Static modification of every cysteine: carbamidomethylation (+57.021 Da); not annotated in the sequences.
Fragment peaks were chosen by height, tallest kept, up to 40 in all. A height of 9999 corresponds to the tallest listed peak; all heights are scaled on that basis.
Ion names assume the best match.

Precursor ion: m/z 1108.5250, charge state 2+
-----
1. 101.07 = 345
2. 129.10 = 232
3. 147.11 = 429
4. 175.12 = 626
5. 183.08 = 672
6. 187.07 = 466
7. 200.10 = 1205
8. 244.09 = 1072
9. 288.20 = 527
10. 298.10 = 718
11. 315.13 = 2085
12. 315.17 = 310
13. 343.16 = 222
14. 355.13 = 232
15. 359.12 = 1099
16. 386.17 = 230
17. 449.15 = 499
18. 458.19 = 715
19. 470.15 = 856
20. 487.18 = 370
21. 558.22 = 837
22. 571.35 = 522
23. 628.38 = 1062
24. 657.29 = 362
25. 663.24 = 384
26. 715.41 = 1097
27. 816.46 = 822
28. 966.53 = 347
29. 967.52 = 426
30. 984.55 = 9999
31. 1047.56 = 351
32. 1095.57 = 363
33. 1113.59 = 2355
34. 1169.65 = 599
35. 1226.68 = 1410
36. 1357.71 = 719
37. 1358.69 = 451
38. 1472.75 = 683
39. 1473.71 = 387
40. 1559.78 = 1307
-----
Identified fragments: immonium Q = 101.07, y1 = 175.12, b2-NH3 = 183.08, int. DA = 187.07, b2 = 200.10, int. QD = 244.09, y2 = 288.20, b3-NH3 = 298.10, b3 = 315.13, int. AGDV = 343.16, int. DAGD = 359.12, b4 = 386.17, b6 = 558.22, y5 = 571.35, y6 = 628.38, b7 = 657.29, y7 = 715.41, y8 = 816.46, y10-H2O = 966.53, y10-NH3 = 967.52, y10 = 984.55, y11-H2O = 1095.57, y11 = 1113.59, y12 = 1226.68, y13 = 1357.71, y14 = 1472.75, y15 = 1559.78
Assignment: AQDAGDVSDMLEPATSGPSVLR (firm)
Mods: none | Precursor mass error: -3.3 ppm | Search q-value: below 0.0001 | Protein's organism: Neurospora crassa | Residues the ladder does not order: A1-Q2, G5-D6, P13-A14, P18-V20

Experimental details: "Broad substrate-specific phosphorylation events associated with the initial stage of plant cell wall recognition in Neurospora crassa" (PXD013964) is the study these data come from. The origin of the sample is Neurospora crassa. Conditions of this sample: strain: FGSC 2489; genotype: wild type; medium: Vogel's salts, pre-grown on 2% sucrose; treatment: D-xylose; dose: 2 mM; time: 2 minute. Cleaved with trypsin. The data come from Q Exactive.